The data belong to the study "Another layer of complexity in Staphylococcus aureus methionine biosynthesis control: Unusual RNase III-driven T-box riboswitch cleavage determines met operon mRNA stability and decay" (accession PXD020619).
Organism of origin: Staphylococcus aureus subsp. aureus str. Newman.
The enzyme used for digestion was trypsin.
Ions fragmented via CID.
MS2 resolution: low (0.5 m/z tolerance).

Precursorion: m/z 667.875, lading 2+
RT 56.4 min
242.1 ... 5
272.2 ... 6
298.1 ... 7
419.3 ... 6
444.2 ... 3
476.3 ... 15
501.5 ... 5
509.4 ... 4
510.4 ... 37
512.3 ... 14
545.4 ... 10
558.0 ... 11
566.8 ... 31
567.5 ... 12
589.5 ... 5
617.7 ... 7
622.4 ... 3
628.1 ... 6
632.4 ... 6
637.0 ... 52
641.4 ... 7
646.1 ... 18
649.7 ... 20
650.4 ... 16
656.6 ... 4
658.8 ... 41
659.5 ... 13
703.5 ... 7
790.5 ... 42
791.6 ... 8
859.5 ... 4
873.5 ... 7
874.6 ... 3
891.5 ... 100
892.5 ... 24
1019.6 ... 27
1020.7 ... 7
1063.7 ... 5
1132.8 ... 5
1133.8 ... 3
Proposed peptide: TTIKTSNLGFPR, 0.99
Elemental formula: C59H99N17O18; Monoisotopic mass: 1333.7354 Da; Matched intensity: 68%; Bond coverage: 9 of 11; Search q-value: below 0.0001; Protein's organism: Staphylococcus aureus; Residues whose order the peaks leave open: P11-R12
Assigned peaks: y(2) 272.2, b(3)-H2O 298.1, y(3) 419.3, b(4) 444.2, y(4) 476.3, y(9)++ 510.4, b(5) 545.4, y(10)-H2O++ 558.0, y(10)++ 566.8, y(5) 589.5, b(6) 632.4, prec-H2O++ 658.8, y(6) 703.5, y(7) 790.5, y(7) isotope 791.6, b(8) 859.5, y(8)-H2O 873.5, y(8)-H2O isotope 874.6, y(8) 891.5, y(8) isotope 892.5, y(9) 1019.6, y(9) isotope 1020.7, b(10) 1063.7